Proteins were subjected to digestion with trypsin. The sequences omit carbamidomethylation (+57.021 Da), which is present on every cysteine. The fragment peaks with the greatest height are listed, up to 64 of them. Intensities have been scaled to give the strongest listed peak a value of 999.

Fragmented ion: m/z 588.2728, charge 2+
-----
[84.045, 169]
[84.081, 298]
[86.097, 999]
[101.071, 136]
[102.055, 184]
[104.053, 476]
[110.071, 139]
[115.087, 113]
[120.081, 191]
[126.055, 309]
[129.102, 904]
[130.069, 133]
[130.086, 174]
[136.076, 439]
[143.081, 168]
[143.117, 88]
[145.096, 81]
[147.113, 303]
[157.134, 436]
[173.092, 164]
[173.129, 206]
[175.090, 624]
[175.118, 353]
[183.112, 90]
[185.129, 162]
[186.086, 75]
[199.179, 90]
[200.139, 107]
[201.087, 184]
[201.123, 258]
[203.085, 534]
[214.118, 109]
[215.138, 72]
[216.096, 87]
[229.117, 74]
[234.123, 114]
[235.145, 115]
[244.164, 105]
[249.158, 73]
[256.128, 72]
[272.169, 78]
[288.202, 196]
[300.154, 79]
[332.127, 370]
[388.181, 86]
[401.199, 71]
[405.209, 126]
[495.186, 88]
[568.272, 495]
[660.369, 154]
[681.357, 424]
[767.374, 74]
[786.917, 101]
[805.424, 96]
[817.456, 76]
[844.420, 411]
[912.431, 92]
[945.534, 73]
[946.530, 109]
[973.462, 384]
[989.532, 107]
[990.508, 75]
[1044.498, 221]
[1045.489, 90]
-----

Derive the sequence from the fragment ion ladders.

At charge 2+, a precursor m/z of 588.2728 gives a neutral mass of 1174.531 Da.

y series from the C-terminal end, starting value H2O + H+ (19.018):
y1 175.118: +156.100 = R
y3 405.209: +230.091 = possibly E + T, or M + V (order not shown)
y4 568.272: +163.063 = Y
y5 681.357: +113.085 = L/I
y6 844.420: +163.063 = Y
y7 973.462: +129.042 = E
y8 1044.498: +71.036 = A
Step from the final y ion to the whole peptide (MH+): 131.04 = M

b series, N-terminal residue first, counted from a proton (1.007):
b2 203.085: +202.078 = possibly A + M, or D + S, or T + T (order not shown)
b3 332.127: +129.042 = E
b4 495.186: +163.059 = Y

Reading, N- to C-terminus: MAEYLY[230.091 Da]R (unresolved stretches are given as masses). Each L may be isoleucine.

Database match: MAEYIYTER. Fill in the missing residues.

230.091 Da is TE, whose residues add up to 230.090.
Its calculated mass is 1174.533 Da, and the precursor gives 1174.531.

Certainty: very high
Identified fragments:
y1: 175.12
y3: 405.21
y4: 568.27
y5: 681.36
y6: 844.42
y7: 973.46
y8: 1044.50
b2: 203.09
b3: 332.13
b4: 495.19
y3-NH3: 388.18
a2: 175.09
internal-AE-CO: 173.09
internal-AE: 201.09
E-H2O immonium: 84.05
L/I immonium: 86.10
E immonium: 102.06
M immonium: 104.05
Y immonium: 136.08